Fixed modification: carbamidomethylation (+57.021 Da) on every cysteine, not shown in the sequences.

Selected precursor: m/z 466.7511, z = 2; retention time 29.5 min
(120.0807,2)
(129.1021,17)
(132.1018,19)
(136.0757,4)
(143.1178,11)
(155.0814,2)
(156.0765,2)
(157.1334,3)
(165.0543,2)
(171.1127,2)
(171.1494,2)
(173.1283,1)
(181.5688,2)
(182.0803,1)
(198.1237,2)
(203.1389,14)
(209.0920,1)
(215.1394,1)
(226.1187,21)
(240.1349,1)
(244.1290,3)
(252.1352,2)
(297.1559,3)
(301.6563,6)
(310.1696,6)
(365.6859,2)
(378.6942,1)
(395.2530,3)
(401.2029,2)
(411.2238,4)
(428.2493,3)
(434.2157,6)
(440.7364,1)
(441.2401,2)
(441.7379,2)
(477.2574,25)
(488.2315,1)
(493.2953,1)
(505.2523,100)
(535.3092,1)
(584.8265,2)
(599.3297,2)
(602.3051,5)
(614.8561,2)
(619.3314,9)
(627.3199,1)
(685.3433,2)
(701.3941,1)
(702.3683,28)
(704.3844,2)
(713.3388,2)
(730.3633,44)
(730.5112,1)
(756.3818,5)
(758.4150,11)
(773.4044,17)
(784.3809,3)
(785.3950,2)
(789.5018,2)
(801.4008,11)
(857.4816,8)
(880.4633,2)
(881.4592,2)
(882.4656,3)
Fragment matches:
132.1018 → y1+
203.1389 → y2+
428.2493 → y4+
434.2157 → b4+
505.2523 → b5+
602.3051 → b6+
301.6563 → b6++
730.3633 → b7+
365.6859 → b7++
801.4008 → b8+
401.2029 → b8++
411.2238 → y4-NH3+
713.3388 → b7-NH3+
784.3809 → b8-NH3+
477.2574 → a5+
702.3683 → a7+
773.4044 → a8+
198.1237 → int. PQ-CO
226.1187 → int. PQ
297.1559 → int. APQ
136.0757 → imm. Y
Peptide matches:
1. RYGGAPQAL, probability 0.99
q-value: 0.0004
Observed mass: 931.488 Da
Order not shown by the fragments: R1-G4

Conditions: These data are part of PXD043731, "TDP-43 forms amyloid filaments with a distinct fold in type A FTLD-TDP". The sample comes from Homo sapiens. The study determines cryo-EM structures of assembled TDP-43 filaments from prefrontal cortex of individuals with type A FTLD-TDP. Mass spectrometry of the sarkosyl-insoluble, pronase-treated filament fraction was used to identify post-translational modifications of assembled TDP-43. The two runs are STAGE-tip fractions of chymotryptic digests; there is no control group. Cleavage enzyme: chymotrypsin. Measured on Orbitrap Eclipse (HCD).